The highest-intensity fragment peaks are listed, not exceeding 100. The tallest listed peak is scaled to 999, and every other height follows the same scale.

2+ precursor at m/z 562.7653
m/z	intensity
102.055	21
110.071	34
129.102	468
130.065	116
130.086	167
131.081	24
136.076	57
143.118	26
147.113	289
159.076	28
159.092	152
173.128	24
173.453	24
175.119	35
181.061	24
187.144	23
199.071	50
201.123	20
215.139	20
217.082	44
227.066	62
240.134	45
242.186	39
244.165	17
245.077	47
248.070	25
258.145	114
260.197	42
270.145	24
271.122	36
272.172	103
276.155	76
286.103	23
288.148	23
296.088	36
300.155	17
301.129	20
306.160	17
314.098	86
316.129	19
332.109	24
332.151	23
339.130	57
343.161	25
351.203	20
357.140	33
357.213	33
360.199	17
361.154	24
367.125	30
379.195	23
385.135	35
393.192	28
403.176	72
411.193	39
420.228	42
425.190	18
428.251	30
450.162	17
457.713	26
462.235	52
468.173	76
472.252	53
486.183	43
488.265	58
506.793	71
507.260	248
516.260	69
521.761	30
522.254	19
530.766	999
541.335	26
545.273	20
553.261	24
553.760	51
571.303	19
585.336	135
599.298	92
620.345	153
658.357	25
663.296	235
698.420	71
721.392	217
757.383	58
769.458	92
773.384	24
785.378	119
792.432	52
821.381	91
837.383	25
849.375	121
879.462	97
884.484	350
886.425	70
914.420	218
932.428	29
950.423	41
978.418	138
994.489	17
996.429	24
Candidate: MRDIM(+15.99)WEK 0.99
Chemical formula: C48H77N13O14S2
Theoretical neutral mass: 1123.5154 Da
Error: +0.5 ppm
Explained intensity: 51%
Backbone bonds with an ion: 6 of 7
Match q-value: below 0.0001
Taxon: Sulfurospirillum multivorans
Stretches of unproven order: M1-R2
Matched peaks:
mz,ion
147.113,y1
276.155,y2
462.235,y3
837.383,y6
288.148,b2
403.176,b3
516.260,b4
663.296,b5
332.151,b5(2+)
849.375,b6
425.190,b6(2+)
978.418,b7
129.102,y1-H2O
130.086,y1-NH3
258.145,y2-H2O
545.273,y4-CH4SO
658.357,y5-CH4SO
773.384,y6-CH4SO
271.122,b2-NH3
599.298,b5-CH4SO
785.378,b6-CH4SO
914.420,b7-CH4SO
488.265,a4
821.381,a6
950.423,a7
530.766,p-CH4SO(2+)
553.760,p-H2O(2+)
102.055,imm. E
159.092,imm. W

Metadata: Species listed for the study: Sulfurospirillum multivorans and Sulfurospirillum cavolei NBRC 109482. Sample details: material: cells; extract: crude extract, short SDS gel cleanup. The digest was prepared with trypsin. Mass spectrometer Orbitrap Fusion, fragmentation HCD.